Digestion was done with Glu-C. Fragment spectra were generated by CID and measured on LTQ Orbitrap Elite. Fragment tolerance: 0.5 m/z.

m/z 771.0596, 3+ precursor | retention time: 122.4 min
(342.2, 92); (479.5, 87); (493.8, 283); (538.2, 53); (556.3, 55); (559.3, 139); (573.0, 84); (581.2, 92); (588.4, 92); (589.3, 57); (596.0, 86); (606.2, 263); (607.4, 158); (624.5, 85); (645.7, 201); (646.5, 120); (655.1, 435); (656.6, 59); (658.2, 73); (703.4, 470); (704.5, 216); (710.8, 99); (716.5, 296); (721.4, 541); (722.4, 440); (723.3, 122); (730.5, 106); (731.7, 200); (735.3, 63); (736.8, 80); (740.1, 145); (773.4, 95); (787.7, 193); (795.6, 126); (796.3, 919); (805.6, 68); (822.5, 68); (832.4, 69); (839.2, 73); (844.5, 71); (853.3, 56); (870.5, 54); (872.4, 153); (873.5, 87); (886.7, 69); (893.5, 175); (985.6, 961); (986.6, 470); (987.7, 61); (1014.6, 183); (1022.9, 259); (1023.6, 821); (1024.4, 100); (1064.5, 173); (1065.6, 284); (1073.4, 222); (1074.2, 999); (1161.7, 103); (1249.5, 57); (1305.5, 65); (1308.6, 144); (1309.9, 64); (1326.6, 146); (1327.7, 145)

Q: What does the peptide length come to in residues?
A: 19 residues.

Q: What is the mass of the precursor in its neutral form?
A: Multiplying (m/z − 1.00728) by 3 gives a neutral mass of 2310.157 Da.

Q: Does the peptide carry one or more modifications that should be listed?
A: No, none to report.

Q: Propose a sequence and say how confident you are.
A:
1. VLERIFNIPEDYTPPPYTF, 0.99

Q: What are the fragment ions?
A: b3 (342.2), b10²⁺ or y5-H2O (606.2), y5 (624.5), y6-H2O (703.4), y6-H2O isotope (704.5), y6 (721.4), a6 (730.5), b13²⁺ (796.3), y7 (822.5), b7 (872.4), b7 isotope (873.5), b17²⁺ (1022.9), b18-H2O²⁺ or b9-H2O (1064.5), b18²⁺ (1073.4), b11-H2O or y11-H2O (1308.6), y11 or b11 (1326.6)

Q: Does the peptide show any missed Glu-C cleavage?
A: The count is 2, after E3 and E10.

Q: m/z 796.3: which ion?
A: What appears at m/z 796.3 is b13²⁺, namely the first 13 residues (VLERIFNIPEDYT), charge 2+.

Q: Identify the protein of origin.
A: Uncharacterized hydrolase C25B8.12c (SPAC25B8.12c, Q9UTA6), residues 285 to 303.

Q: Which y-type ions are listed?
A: y5, y6 and y7.